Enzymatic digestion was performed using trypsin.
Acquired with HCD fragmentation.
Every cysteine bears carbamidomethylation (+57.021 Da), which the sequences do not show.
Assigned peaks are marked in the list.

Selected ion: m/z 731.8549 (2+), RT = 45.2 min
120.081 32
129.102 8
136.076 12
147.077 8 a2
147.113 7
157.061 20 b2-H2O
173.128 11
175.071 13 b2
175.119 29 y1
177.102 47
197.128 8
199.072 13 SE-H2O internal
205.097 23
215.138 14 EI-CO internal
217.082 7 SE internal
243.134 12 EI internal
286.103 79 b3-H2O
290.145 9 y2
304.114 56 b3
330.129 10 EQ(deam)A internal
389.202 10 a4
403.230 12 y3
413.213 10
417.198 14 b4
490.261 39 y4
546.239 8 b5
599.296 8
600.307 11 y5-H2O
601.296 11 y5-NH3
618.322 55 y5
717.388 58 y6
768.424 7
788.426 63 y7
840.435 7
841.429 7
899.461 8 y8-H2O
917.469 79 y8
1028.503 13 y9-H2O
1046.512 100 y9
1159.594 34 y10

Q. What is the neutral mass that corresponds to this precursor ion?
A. Neutral mass: 1461.695 Da; formula: (m/z − 1.00728) × 2.

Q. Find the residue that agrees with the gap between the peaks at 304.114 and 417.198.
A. The residue mass of leucine or isoleucine (L/I) is 113.084, which matches the gap of 113.084.

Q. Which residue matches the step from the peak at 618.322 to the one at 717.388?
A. The interval measures 99.066 and matches valine (V), residue mass 99.068.

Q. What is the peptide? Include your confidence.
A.
1. SSEIEQ(deam)AVQSLDR | confident, 99%

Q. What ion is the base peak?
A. The signal at m/z 1046.512 is annotated y9: the last 9 residues (EQAVQSLDR), charge 1+.